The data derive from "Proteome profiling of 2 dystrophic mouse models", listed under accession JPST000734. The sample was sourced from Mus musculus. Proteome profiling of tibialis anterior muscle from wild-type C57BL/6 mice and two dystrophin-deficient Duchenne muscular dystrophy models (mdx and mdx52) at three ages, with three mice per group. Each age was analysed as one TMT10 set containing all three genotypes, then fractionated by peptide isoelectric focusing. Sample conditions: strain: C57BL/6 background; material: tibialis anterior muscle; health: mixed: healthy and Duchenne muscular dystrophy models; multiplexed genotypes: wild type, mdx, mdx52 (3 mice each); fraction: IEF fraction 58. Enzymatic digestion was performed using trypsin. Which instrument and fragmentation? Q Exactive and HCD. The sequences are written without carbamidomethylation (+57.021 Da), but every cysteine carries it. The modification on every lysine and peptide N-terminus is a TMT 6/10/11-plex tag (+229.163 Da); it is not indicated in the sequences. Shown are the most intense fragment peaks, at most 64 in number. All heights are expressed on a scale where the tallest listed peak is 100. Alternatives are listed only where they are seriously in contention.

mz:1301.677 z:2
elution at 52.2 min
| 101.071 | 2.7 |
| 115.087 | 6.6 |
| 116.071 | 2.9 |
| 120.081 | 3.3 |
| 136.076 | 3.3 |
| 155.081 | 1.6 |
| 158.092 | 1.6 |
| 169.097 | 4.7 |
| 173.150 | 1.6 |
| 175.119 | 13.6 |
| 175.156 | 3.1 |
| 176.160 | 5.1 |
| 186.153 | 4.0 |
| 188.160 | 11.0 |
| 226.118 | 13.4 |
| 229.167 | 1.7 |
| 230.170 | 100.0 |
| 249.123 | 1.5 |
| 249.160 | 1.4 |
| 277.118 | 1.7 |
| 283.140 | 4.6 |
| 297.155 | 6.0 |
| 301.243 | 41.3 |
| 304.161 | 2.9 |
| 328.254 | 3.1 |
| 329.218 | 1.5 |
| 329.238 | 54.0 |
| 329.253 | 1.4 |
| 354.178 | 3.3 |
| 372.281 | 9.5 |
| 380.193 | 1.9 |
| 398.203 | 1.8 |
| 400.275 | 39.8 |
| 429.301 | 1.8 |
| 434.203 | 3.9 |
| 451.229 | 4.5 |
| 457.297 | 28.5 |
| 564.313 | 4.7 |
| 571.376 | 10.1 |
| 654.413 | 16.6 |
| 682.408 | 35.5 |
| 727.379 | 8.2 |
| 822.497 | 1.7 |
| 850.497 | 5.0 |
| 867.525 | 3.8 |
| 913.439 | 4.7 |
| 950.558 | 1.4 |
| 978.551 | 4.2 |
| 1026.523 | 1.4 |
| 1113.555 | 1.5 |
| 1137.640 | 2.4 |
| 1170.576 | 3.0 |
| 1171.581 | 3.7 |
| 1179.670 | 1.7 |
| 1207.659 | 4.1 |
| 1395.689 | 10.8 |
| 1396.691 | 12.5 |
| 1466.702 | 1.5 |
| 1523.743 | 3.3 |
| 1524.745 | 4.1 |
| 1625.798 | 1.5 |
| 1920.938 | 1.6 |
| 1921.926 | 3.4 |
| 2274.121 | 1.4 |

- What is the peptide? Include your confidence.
  VAGPQPAQTGAPQGSLGEYLFER 0.99

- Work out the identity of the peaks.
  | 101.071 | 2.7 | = immonium Q
| 115.087 | 6.6 | = n/a
| 116.071 | 2.9 | = n/a
| 120.081 | 3.3 | = immonium F
| 136.076 | 3.3 | = immonium Y
| 155.081 | 1.6 | = int(GP)
| 158.092 | 1.6 | = y1-17
| 169.097 | 4.7 | = int(PA)
| 173.150 | 1.6 | = n/a
| 175.119 | 13.6 | = y1
| 175.156 | 3.1 | = n/a
| 176.160 | 5.1 | = n/a
| 186.153 | 4.0 | = n/a
| 188.160 | 11.0 | = n/a
| 226.118 | 13.4 | = int(PQ)
| 229.167 | 1.7 | = n/a
| 230.170 | 100.0 | = cleaved tag
| 249.123 | 1.5 | = int(FE-28)
| 249.160 | 1.4 | = n/a
| 277.118 | 1.7 | = int(FE)
| 283.140 | 4.6 | = int(GPQ)
| 297.155 | 6.0 | = int(QPA)
| 301.243 | 41.3 | = a1
| 304.161 | 2.9 | = y2
| 328.254 | 3.1 | = n/a
| 329.218 | 1.5 | = n/a
| 329.238 | 54.0 | = b1
| 329.253 | 1.4 | = n/a
| 354.178 | 3.3 | = int(AGPQ)
| 372.281 | 9.5 | = a2
| 380.193 | 1.9 | = int(GPQP)
| 398.203 | 1.8 | = int(PAQT)
| 400.275 | 39.8 | = b2
| 429.301 | 1.8 | = a3
| 434.203 | 3.9 | = y3-17
| 451.229 | 4.5 | = y3
| 457.297 | 28.5 | = b3
| 564.313 | 4.7 | = y4
| 571.376 | 10.1 | = n/a
| 654.413 | 16.6 | = a5
| 682.408 | 35.5 | = b5
| 727.379 | 8.2 | = y5
| 822.497 | 1.7 | = a7
| 850.497 | 5.0 | = b7
| 867.525 | 3.8 | = n/a
| 913.439 | 4.7 | = y7
| 950.558 | 1.4 | = a8
| 978.551 | 4.2 | = b8
| 1026.523 | 1.4 | = y8
| 1113.555 | 1.5 | = y9
| 1137.640 | 2.4 | = n/a
| 1170.576 | 3.0 | = y10
| 1171.581 | 3.7 | = y10 isotope
| 1179.670 | 1.7 | = a11
| 1207.659 | 4.1 | = b11
| 1395.689 | 10.8 | = y12
| 1396.691 | 12.5 | = y12 isotope
| 1466.702 | 1.5 | = n/a
| 1523.743 | 3.3 | = y14
| 1524.745 | 4.1 | = y14 isotope
| 1625.798 | 1.5 | = n/a
| 1920.938 | 1.6 | = y18
| 1921.926 | 3.4 | = y18 isotope
| 2274.121 | 1.4 | = y22